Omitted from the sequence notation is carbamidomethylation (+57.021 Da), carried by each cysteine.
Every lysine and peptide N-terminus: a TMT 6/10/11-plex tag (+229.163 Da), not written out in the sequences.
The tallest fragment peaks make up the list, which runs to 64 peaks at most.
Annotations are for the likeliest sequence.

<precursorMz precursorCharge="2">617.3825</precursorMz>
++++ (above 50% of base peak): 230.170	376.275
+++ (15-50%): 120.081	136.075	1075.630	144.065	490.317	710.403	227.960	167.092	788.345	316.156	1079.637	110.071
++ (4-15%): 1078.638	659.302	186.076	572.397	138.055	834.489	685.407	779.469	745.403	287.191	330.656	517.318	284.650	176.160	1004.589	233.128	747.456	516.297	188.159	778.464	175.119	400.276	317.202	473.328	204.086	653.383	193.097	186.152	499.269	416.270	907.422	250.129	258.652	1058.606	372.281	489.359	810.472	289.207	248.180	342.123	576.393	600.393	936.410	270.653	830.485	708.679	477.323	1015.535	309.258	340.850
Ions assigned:
376.28  y1
489.36  y2
576.39  y3
747.46  y5
834.49  y6
287.19  b1
400.28  b2
745.40  b6
372.28  a2
230.17  cleaved tag
Peptide: GLSGNSLK
P(correct): 90%
Theoretical neutral mass: 1232.7494 Da
Intensity explained: 27%
Backbone bonds with an ion: 6 of 7
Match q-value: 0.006
Organism: Drosophila melanogaster
Residues whose order the peaks leave open: G4-N5

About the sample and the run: The sample was sourced from Drosophila melanogaster. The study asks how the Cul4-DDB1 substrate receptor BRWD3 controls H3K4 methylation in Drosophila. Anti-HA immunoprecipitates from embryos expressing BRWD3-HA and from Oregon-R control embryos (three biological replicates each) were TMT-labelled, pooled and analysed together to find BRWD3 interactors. Sample details: material: embryos; time: 18-24 h after egg laying; extract: anti-HA immunoprecipitation; mixed conditions: BRWD3-HA IP and Oregon-R control IP, 3 replicates each. Protease for the digest: trypsin. Mass spectrometer: Orbitrap Fusion. Fragmentation method: HCD.